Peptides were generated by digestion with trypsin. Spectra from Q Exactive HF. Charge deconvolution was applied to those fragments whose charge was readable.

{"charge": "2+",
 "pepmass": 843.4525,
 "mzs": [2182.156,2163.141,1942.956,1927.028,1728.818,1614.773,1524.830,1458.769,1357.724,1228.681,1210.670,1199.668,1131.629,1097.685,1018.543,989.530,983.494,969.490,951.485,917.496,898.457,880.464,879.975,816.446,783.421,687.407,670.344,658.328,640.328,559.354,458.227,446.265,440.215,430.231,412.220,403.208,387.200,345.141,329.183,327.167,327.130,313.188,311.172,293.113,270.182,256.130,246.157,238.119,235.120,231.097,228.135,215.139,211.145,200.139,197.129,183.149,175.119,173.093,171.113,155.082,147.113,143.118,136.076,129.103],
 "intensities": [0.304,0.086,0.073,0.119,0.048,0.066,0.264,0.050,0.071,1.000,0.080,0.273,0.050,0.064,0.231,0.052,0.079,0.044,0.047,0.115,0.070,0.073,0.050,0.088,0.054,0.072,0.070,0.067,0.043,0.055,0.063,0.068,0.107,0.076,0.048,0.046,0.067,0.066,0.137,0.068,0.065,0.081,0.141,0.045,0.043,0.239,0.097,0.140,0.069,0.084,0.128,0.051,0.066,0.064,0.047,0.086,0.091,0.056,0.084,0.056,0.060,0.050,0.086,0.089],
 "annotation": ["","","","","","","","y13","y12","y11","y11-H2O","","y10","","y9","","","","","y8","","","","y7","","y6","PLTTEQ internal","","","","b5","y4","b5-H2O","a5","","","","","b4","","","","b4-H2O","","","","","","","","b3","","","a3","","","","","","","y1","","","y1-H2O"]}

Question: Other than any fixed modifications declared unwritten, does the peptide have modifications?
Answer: No, nothing to report.

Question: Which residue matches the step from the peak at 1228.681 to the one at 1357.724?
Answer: The spacing of 129.043 matches glutamate (E), whose residue mass is 129.043.

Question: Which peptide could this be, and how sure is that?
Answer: GGITEPLTTEQIDALK
Reliability: 99%

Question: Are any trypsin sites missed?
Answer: None.

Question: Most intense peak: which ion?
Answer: The m/z 1228.681 peak is y11, meaning the last 11 residues (PLTTEQIDALK), charge 1+.